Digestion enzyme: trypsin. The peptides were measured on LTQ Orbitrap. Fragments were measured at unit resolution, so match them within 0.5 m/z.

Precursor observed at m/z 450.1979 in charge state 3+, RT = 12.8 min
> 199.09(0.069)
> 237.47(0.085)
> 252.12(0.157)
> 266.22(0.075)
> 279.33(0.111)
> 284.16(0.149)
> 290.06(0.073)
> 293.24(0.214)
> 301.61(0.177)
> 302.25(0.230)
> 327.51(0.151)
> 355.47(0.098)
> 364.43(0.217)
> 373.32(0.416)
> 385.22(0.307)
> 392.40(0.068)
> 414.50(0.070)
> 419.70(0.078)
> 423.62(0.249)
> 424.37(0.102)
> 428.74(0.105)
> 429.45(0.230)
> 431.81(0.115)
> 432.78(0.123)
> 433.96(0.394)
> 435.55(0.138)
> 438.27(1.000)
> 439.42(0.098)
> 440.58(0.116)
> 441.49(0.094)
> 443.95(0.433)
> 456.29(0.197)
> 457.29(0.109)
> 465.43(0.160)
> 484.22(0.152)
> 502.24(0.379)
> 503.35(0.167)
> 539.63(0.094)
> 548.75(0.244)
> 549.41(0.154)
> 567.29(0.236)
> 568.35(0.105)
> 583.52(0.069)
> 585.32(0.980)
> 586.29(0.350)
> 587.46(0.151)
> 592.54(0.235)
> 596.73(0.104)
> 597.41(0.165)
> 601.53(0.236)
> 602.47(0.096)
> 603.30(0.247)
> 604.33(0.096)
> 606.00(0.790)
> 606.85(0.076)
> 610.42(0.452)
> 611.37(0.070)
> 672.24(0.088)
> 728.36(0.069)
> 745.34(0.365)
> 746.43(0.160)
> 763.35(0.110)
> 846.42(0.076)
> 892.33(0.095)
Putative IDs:
#1 HNSYTC(+57.02)EATHK isolated at M+1 (prob. 90%)
#2 EKPTEC(+57.02)PDC(+57.02)GR (prob. 5%)
Different peptides fit this precursor.
Monoisotopic mass: 1346.5673 Da | Share of listed intensity explained: 53% | Observed mass: 1347.572 Da (M+1 peak) | Stretches of unproven order: S3-Y4
Explained peaks, assuming the first: b2 at 252.12, y2-H2O at 266.22, y2 at 284.16, y5++ or b5-H2O++ at 293.24, b5++ at 302.25, y6++ at 373.32, y3 at 385.22, y7++ at 423.62, precursor-H2O+++ at 443.95, y4 at 456.29, b4-H2O at 484.22, b4 at 502.24, b4 isotope at 503.35, y9++ at 548.75, y5 at 585.32, y5 isotope at 586.29, b10++ at 601.53, b5 at 603.30, b5 isotope at 604.33, y10++ at 606.00, y6-NH3 at 728.36, y6 at 745.34, y6 isotope at 746.43, b6 at 763.35, y7 at 846.42, b7 at 892.33